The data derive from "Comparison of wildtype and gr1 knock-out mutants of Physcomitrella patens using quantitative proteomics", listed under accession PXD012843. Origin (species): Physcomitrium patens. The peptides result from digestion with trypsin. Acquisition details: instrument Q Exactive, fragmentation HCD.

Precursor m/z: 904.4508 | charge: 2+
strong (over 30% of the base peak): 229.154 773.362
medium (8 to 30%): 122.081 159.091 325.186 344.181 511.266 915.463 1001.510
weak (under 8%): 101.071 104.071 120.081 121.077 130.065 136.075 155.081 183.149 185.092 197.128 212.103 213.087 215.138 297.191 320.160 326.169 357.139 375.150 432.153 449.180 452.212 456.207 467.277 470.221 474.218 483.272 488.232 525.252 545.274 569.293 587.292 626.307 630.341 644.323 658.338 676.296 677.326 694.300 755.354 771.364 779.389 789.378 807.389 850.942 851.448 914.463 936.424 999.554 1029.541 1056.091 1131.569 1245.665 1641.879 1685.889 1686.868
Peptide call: LTGTDVGYPGGLWFDPL
Chance of being right: 0.99
Other candidates: none close
Elemental formula: C86H122N18O25; Error: +2.3 ppm; Matched intensity: 59%; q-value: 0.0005; Observed mass: 1806.887 Da
Assigned peaks:
120.081	imm(F)
136.075	imm(Y)
155.081	internal-PG
159.091	imm(W)
185.092	internal-DP-CO
197.128	b2-H2O
212.103	internal-PGG
213.087	internal-DP
215.138	b2
229.154	y2
320.160	internal-VGY
325.186	internal-PGGL
326.169	y3-H2O
344.181	y3
375.150	internal-TGTD
449.180	internal-WFD
470.221	b5-H2O
488.232	b5
511.266	internal-PGGLW
569.293	b6-H2O
587.292	b6
626.307	b7-H2O
644.323	b7
677.326	y5
779.389	a8
789.378	b8-H2O
807.389	b8
1001.510	y9
1131.569	b12